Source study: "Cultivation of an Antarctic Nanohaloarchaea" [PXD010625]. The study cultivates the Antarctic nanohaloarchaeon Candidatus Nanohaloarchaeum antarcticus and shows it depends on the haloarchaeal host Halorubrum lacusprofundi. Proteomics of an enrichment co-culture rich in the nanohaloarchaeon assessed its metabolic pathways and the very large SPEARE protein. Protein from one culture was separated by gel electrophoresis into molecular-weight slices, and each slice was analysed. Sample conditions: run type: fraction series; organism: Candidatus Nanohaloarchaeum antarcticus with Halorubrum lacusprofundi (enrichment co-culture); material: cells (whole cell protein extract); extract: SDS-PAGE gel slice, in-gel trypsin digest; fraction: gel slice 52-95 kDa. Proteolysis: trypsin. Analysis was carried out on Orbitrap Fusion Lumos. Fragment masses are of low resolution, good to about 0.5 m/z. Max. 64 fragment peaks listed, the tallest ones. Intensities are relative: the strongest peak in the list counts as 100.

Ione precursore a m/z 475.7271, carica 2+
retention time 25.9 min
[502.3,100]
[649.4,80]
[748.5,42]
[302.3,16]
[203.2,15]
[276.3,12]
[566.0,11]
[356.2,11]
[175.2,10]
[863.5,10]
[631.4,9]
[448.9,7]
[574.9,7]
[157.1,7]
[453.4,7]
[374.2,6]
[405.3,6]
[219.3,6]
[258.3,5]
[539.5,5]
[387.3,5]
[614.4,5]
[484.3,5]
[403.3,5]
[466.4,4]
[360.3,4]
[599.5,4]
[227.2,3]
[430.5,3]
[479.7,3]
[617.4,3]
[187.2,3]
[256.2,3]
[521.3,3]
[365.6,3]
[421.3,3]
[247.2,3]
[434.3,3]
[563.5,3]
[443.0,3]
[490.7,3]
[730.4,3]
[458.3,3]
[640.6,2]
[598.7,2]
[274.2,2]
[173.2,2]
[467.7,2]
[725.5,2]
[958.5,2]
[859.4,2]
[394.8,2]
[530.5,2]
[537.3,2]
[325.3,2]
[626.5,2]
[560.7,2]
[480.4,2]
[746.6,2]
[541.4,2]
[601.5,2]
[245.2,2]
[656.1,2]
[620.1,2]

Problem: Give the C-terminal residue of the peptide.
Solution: It is lysine (K).

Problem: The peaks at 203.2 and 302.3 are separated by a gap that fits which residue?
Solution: The peaks are 99.1 apart, matching valine (V) with residue mass 99.1.

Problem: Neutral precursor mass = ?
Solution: 949.440 Da, from (m/z − 1.00728) × 2.

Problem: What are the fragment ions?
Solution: 175.2 a2; 203.2 b2; 258.3 y2-H2O; 274.2 a3; 276.3 y2; 302.3 b3; 387.3 y3-H2O; 405.3 y3; 484.3 y4-H2O; 502.3 y4; 631.4 y5-H2O; 649.4 y5; 730.4 y6-H2O; 748.5 y6; 863.5 y7

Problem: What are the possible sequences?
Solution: SDVFPEEK (almost certain)